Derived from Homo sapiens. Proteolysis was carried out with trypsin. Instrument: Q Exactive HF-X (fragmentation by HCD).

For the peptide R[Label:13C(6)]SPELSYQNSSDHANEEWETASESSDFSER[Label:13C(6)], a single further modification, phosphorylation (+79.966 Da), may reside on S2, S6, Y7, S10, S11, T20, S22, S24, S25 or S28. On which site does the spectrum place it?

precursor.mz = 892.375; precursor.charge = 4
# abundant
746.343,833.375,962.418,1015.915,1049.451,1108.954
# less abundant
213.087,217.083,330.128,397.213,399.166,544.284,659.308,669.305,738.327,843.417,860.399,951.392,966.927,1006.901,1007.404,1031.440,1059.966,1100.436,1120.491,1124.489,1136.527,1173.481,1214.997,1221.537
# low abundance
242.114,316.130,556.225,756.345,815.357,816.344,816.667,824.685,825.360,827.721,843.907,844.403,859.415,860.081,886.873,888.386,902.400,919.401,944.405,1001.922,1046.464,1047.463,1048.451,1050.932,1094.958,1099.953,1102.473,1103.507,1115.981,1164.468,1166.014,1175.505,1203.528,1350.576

A modification at S2 accounts for b2 at 330.128, b4 at 556.225 and b5 at 669.305, whereas one at S6 does not. Checked against b2 at 330.128, b5 at 669.305 and b6 at 756.345: S2 fits, no fit for Y7. Putting the modification on S2 matches b2 at 330.128, b5 at 669.305 and b6 at 756.345; putting it on S10 does not. The residue carrying it is S2: R[Label:13C(6)]S[Phospho]PELSYQNSSDHANEEWETASESSDFSER[Label:13C(6)].

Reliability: very high, 99%
What each peak is: {"int. SE": 217.083, "int. EW": 316.130, "b2": 330.128, "y3": 397.213, "y4": 544.284, "b4": 556.225, "y5": 659.308, "b5": 669.305, "b6-H2O": 738.327, "y6": 746.343, "b6": 756.345, "y7-H2O": 815.357, "b20^3+": 816.344, "y7": 833.375, "b15^2+": 886.873, "b16-H3PO4^2+": 902.400, "b7": 919.401, "y8-H2O": 944.405, "b16^2+": 951.392, "y8": 962.418, "b17-H3PO4^2+": 966.927, "b17-H2O^2+": 1006.901, "b17-NH3^2+": 1007.404, "b17^2+": 1015.915, "y9-H2O": 1031.440, "b8": 1047.463, "y9": 1049.451, "b18-H3PO4^2+": 1059.966, "b18-H2O^2+": 1099.953, "b18-NH3^2+": 1100.436, "y10-H2O": 1102.473, "b18^2+": 1108.954, "y10": 1120.491, "b19-H3PO4^2+": 1124.489, "b19-H2O^2+": 1164.468, "b19^2+": 1173.481, "y11-H2O": 1203.528, "b20-H2O^2+": 1214.997, "y11": 1221.537, "y12": 1350.576}